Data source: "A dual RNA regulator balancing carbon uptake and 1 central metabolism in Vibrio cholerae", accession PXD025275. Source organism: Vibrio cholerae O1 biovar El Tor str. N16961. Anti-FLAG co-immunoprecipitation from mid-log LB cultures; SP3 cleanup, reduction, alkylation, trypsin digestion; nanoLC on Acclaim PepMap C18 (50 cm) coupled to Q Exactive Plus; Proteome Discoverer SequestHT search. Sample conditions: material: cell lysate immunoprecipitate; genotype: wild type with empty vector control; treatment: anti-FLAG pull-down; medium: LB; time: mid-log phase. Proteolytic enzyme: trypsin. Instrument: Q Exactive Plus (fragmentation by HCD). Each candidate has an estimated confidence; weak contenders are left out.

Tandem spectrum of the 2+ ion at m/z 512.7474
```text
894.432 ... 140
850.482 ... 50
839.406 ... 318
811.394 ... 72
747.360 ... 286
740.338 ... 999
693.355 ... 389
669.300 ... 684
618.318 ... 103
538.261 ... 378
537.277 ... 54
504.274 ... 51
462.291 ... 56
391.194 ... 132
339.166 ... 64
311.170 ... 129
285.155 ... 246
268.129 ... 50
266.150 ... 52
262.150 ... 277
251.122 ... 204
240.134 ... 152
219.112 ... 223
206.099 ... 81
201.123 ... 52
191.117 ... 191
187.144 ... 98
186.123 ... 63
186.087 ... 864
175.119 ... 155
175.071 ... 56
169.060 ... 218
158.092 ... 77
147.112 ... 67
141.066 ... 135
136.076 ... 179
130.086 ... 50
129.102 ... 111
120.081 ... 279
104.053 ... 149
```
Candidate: ANVAMFESR
Confidence: 0.99
Other candidates: none in contention
Formula: C43H69N13O14S | Error: -0.5 ppm | Backbone bonds with an ion: 7 of 8 | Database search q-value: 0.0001 | Species: Vibrio cholerae | Measured neutral mass: 1023.480 Da | Order not fixed by the main ion series: A1-N2
Ions assigned: y6 (740.34); b2 (186.09); y5 (669.30); y4 (538.26); y7 (839.41); immonium F (120.08); y2 (262.15); b3 (285.16); b2-NH3 (169.06); y1 (175.12); immonium M (104.05); y3 (391.19); a2 (158.09); b4-NH3 (339.17); b3-NH3 (268.13)